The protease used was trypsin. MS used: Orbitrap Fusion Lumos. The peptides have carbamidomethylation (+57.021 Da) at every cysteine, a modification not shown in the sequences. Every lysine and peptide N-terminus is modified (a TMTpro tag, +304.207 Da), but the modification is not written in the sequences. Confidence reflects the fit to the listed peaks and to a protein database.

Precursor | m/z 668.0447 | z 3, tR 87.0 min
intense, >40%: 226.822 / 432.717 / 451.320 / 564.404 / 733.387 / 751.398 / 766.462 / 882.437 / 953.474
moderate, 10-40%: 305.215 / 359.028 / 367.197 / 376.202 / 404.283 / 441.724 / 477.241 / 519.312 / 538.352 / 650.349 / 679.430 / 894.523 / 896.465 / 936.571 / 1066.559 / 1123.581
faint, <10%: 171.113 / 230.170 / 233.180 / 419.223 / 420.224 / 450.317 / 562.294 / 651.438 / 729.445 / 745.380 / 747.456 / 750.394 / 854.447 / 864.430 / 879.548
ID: VDMTMALGLSDIK (99%)
Formula: C75[13C]14H154N16[15N]4O26S2
Monoisotopic mass: 2001.1136 Da
Mass error: -0.6 ppm
Explained intensity: 64%
Precursor neutral mass: 2001.112 Da
Interpreted peaks: 171.113 (int LG) | 305.215 (intact tag) | 404.283 (b(1)) | 451.320 (y(1)) | 519.312 (b(2)) | 564.404 (y(2)) | 650.349 (b(3)) | 679.430 (y(3)) | 733.387 (b(4)-H2O) | 751.398 (b(4)) | 766.462 (y(4)) | 854.447 (a(5)) | 864.430 (b(5)-H2O) | 879.548 (y(5)) | 882.437 (b(5)) | 936.571 (y(6)) | 953.474 (b(6)) | 1066.559 (b(7)) | 1123.581 (b(8))